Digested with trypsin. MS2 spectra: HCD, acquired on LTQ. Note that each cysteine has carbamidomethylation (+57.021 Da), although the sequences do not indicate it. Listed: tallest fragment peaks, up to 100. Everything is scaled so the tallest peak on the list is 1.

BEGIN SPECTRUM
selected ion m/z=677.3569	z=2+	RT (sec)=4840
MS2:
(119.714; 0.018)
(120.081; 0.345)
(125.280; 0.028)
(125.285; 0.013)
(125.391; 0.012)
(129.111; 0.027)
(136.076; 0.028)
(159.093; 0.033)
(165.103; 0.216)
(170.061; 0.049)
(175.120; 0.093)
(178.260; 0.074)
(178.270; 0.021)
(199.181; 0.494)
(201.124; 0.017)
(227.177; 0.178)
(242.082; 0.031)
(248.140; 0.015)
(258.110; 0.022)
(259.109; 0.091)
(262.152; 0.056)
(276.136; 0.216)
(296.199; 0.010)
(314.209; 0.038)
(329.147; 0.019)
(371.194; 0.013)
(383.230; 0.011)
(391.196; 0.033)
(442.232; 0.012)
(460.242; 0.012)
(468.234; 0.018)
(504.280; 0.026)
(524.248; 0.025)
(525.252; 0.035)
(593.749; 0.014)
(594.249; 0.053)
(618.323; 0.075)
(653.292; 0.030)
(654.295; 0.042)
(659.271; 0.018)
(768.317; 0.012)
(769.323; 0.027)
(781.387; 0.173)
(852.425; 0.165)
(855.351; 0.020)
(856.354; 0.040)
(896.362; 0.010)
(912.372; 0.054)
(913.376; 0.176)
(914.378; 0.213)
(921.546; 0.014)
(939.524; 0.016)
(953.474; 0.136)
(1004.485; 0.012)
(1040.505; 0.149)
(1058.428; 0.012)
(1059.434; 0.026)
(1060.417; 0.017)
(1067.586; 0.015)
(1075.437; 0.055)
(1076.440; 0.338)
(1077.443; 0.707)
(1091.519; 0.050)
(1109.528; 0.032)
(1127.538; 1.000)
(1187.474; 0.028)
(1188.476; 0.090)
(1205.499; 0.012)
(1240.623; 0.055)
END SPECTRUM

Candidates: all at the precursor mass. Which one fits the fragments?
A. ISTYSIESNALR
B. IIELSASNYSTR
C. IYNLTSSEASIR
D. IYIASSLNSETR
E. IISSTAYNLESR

E
b and y ions with a match: 3 for A, 4 for B, 4 for C, 2 for D and 13 for E.

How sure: very strong
Explained peaks: 175.120 [y1] | 262.152 [y2] | 391.196 [y3] | 504.280 [y4] | 618.323 [y5] | 781.387 [y6] | 852.425 [y7] | 953.474 [y8] | 1040.505 [y9] | 1127.538 [y10] | 1240.623 [y11] | 227.177 [b2] | 314.209 [b3] | 468.234 [y8-H2O(2+)] | 1109.528 [y10-H2O] | 296.199 [b3-H2O] | 383.230 [b4-H2O] | 199.181 [a2] | 201.124 [internal IS] | 136.076 [imm. Y]
Likely also present: FQYGSDESFDR, charge 2, m/z 675.79; its peaks: 276.136 [b2] | 524.248 [y4] | 653.292 [y5] | 768.317 [y6] | 855.351 [y7] | 912.372 [y8] | 1075.437 [y9]